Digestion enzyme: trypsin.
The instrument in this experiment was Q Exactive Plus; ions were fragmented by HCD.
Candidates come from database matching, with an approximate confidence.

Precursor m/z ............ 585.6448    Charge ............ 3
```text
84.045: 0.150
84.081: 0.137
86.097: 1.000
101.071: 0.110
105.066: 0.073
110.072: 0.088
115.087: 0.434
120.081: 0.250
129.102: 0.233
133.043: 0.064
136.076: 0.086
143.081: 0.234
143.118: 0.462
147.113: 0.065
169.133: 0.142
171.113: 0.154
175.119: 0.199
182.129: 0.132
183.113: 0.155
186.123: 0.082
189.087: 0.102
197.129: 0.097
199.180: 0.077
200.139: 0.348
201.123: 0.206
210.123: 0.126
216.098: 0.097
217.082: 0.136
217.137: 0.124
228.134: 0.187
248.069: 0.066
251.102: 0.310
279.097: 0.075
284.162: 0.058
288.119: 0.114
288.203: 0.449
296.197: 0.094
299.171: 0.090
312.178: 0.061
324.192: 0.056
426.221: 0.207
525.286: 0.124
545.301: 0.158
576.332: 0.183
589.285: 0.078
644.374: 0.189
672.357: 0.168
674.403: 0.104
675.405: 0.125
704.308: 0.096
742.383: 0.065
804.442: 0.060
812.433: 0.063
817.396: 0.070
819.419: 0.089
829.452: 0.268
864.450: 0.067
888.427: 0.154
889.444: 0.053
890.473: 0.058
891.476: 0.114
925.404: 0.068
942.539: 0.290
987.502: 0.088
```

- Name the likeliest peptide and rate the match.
    AVTNSPVVVALDYHNR, confident, 99%

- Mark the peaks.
  86.097	imm L/I
110.072	imm H
136.076	imm Y
143.118	a2
171.113	b2
175.119	y1
284.162	internal SPV
296.197	internal PVV
426.221	y3
589.285	y4
704.308	y5
742.383	y13^2
817.396	y6
888.427	y7
987.502	y8
Another precursor seems to contribute: QVIGQVAADLR (2+), giving b2 228.134, y2 288.203, y5 545.301, y6 644.374, y8 829.452, y9 942.539